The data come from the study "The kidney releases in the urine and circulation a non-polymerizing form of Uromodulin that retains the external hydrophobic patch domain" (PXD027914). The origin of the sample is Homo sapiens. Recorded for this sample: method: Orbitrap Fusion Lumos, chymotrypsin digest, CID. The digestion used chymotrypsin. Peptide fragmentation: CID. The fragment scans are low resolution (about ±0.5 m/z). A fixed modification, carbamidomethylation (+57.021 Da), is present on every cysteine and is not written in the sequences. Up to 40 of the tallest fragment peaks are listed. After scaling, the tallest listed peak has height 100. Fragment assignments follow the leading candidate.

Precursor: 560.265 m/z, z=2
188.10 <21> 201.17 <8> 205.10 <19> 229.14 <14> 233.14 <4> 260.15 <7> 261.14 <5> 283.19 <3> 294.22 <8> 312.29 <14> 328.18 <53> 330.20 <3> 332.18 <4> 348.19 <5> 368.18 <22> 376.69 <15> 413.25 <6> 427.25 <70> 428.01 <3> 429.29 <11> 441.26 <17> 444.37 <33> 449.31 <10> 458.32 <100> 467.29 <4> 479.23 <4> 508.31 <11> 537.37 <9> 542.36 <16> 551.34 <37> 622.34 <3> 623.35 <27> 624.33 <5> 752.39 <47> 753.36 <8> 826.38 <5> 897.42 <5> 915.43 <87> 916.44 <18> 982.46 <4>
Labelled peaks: 205.10 y(1), 368.18 y(2), 826.38 y(6), 982.46 y(7), 294.22 b(2), 508.31 b(4), 623.35 b(5), 312.29 b(5)^2+, 752.39 b(6), 376.69 b(6)^2+, 915.43 b(7), 458.32 b(7)^2+, 188.10 y(1)-NH3, 479.23 y(3)-H2O, 897.42 b(7)-H2O, 551.34 precursor-H2O^2+, 624.33 b(5) isotope, 753.36 b(6) isotope, 916.44 b(7) isotope
Hits:
#1 HRTLDEYW: secure
Modifications: none
Monoisotopic mass: 1118.5145 Da
Intensity explained: 61%
Cleavages seen: 6 of 7
From protein: Uromodulin (UMOD, P07911)
Protein positions: 177-184
Taxon: Homo sapiens
Neutral mass: 1118.515 Da
Peptide ends: one end was not made by the enzyme